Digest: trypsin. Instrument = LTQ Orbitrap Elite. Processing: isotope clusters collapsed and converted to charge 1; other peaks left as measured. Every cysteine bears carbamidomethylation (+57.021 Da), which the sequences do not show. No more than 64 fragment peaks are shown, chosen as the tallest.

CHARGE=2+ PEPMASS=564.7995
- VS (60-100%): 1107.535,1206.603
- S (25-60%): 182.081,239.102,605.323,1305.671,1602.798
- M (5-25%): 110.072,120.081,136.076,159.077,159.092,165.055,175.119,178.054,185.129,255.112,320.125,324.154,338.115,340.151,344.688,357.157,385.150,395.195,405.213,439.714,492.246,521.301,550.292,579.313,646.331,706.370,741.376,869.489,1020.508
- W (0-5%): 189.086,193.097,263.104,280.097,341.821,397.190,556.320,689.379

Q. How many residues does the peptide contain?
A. It has 11 residues.

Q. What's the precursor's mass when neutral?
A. 1127.584 Da, found by subtracting 1.00728 from the m/z and multiplying the difference by 2.

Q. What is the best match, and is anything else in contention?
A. IAPPEAPITGY
How sure: 0.99
Alternatives: none

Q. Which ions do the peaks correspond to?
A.
immonium Y: 136.076
y1: 182.081
b2: 185.129
y2: 239.102
y3: 340.151
y5: 550.292
b6: 579.313

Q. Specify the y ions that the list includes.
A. y1, y2, y3 and y5.

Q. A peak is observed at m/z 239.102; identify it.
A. That's y2 at m/z 239.102, in other words the last 2 residues (GY), charge 1+.